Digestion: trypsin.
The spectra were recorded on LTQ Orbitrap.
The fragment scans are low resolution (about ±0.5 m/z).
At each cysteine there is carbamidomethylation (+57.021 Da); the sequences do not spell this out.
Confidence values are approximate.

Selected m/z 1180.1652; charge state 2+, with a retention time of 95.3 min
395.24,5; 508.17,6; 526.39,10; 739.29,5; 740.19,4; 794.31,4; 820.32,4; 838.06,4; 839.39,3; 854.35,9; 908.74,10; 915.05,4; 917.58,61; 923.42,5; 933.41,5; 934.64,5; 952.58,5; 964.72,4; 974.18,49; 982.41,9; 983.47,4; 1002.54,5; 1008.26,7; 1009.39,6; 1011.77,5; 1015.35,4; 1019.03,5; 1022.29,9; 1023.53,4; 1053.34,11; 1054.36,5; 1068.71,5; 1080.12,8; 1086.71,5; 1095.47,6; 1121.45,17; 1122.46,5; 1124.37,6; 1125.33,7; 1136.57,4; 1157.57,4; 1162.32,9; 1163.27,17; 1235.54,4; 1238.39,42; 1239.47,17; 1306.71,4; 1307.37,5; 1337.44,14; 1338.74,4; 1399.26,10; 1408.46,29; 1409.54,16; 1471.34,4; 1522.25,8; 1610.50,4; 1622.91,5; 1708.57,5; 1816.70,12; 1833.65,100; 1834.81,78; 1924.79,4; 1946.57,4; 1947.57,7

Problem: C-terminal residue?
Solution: That is lysine (K).

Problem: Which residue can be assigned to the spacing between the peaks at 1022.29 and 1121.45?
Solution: The spacing of 99.16 matches valine (V), whose residue mass is 99.07.

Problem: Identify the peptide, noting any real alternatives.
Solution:
* SLLVIPNTLAVNAAQDSTDLVAK(+6), probability 0.99

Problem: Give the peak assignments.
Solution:
* 739.29 = y7
* 854.35 = y8
* 982.41 = y9
* 1053.34 = y10
* 1124.37 = y11
* 1238.39 = y12
* 1337.44 = y13
* 1408.46 = y14
* 1833.65 = y18
* 917.58 = y18 2+
* 974.18 = y19 2+
* 1080.12 = y21 2+
* 1136.57 = y22 2+
* 526.39 = b5
* 1022.29 = b10
* 1121.45 = b11
* 1235.54 = b12
* 1306.71 = b13
* 1816.70 = y18-NH3
* 395.24 = b4-H2O
* 508.17 = b5-H2O
* 820.32 = b8-H2O
* 933.41 = b9-H2O
* 923.42 = a9
* 908.74 = y18-H2O 2+ or y18-NH3 2+
* 983.47 = y9 isotope
* 1054.36 = y10 isotope
* 1122.46 = b11 isotope
* 1239.47 = y12 isotope
* 1409.54 = y14 isotope
* 1834.81 = y18 isotope

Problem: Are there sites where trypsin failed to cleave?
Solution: It has none.